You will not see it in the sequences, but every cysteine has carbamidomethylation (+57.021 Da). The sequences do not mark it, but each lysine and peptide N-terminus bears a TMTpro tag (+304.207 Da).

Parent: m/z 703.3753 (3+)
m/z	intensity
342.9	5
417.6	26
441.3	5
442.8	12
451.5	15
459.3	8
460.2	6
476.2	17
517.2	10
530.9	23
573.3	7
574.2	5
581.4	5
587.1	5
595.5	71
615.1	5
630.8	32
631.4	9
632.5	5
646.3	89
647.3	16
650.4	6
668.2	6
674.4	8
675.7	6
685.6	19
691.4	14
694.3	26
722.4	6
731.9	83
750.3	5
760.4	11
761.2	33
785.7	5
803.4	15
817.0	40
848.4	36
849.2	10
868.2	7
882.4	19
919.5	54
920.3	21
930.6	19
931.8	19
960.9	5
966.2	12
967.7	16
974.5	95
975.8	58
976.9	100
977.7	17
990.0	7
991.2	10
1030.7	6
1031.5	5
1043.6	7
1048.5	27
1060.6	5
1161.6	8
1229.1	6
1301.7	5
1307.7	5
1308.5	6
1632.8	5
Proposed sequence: RFD(-18.01)EILEASDGIMVAR - 65%; or RFDE(-18.01)ILEASDGIMVAR - 25%
The site of the modification is ambiguous.
Protein: Pyruvate kinase PKM (PKM, P14618)
Protein positions: 279-294
Observed mass: 2107.104 Da
Explained peaks, taking the likeliest candidate: 417.6 [b4^2], 459.3 [y4-17], 476.2 [y4], 530.9 [b6^2], 581.4 [y11^2], 595.5 [b7^2], 630.8 [b8^2], 646.3 [y6], 647.3 [y6 M+1], 674.4 [b9^2], 731.9 [b10^2], 760.4 [b11^2], 817.0 [b12^2], 848.4 [y8], 849.2 [y8 M+1], 882.4 [b13^2], 919.5 [y9], 920.3 [y9 M+1], 967.7 [b15^2], 1043.6 [b6-17], 1048.5 [y10], 1060.6 [b6], 1632.8 [b12]

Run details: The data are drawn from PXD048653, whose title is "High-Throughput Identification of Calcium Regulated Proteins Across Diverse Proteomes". Source organism: Homo sapiens. Conditions of this sample: strain: HEK293T; material: cell lysate, soluble fraction after heating; treatment: thermal gradient 42-62 °C (PISA); fraction: 3. Protease: trypsin. How were the spectra acquired? On Orbitrap Eclipse, using CID. The fragment scans are low resolution (about ±0.5 m/z).